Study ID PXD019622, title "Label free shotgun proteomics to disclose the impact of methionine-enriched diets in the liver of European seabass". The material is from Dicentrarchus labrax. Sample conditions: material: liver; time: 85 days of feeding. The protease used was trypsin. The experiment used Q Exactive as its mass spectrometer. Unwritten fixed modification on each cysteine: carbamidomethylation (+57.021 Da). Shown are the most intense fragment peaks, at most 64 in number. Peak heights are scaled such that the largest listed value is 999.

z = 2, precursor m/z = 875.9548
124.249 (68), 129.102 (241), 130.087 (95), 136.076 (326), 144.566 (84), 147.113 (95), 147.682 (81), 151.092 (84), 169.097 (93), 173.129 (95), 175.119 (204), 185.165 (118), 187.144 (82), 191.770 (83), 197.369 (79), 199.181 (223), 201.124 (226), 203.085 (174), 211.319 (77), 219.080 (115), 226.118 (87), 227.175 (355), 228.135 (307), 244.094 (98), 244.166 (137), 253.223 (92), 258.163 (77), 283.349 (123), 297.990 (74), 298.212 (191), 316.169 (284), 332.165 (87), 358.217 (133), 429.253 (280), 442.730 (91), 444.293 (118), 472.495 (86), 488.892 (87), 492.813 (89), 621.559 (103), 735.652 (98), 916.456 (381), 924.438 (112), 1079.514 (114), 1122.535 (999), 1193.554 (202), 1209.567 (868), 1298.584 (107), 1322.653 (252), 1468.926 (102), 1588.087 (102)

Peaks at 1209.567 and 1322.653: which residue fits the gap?
The observed gap, 113.086, agrees with the residue mass of leucine or isoleucine (L/I), 113.084.

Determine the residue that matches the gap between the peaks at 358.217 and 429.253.
Taking the difference yields 71.036, in agreement with alanine (A), residue mass 71.037.

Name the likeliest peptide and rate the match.
  ILMALSPTCLAQNYR [very strong]

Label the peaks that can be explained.
136.08 → immonium Y
173.13 → LS-CO internal
175.12 → y1
199.18 → a2
201.12 → LS internal
203.09 → MA internal
227.18 → b2
316.17 → LMA internal
358.22 → b3
429.25 → b4
924.44 → y7
1122.54 → y9
1209.57 → y10
1322.65 → y11

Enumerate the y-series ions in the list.
y1, y7, y9, y10 and y11.

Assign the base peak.
m/z 1122.535 = y9; the last 9 residues (PTCLAQNYR), charge 1+.

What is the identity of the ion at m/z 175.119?
The signal at m/z 175.119 is annotated y1: the last residue (R), charge 1+.

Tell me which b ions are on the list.
b2, b3 and b4.